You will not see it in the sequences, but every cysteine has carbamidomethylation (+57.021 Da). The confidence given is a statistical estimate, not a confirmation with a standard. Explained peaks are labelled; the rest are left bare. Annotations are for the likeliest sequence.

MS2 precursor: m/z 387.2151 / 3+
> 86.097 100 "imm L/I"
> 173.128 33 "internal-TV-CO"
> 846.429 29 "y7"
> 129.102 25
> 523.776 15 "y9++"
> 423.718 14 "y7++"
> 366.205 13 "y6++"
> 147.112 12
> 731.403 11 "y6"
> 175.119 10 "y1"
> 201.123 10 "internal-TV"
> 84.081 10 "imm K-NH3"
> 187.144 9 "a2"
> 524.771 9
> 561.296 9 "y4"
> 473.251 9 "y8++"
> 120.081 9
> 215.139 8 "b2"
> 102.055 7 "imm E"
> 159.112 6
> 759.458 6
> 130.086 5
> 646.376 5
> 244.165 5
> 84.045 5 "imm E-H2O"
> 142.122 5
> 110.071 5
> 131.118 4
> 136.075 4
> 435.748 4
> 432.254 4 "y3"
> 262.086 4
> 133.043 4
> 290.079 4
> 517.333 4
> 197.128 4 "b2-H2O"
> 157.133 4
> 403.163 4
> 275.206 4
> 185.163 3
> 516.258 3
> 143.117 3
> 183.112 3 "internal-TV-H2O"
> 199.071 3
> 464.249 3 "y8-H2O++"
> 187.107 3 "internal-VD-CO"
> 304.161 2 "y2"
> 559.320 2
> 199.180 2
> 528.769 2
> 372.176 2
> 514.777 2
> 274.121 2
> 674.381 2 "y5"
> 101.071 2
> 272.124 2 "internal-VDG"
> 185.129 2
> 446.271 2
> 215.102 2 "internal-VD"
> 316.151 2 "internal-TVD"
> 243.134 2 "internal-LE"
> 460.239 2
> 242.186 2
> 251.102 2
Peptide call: ITVDGLEKER
ID confidence: 99%
PTMs: none
Theoretical neutral mass: 1158.6245 Da
Error: -0.8 ppm
Matched intensity: 65%
Backbone bonds with an ion: 9 of 9
From protein: Microtubule-associated protein RP/EB family member 1 (100116194, A0A7M7HB47)
Position in protein: 219-228
Neutral mass: 1158.623 Da
Order taken from the database: none

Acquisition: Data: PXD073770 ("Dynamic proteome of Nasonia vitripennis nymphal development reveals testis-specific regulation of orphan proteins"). Sample source (organism): Nasonia vitripennis. The digesting enzyme was trypsin. Data were collected on Q Exactive HF.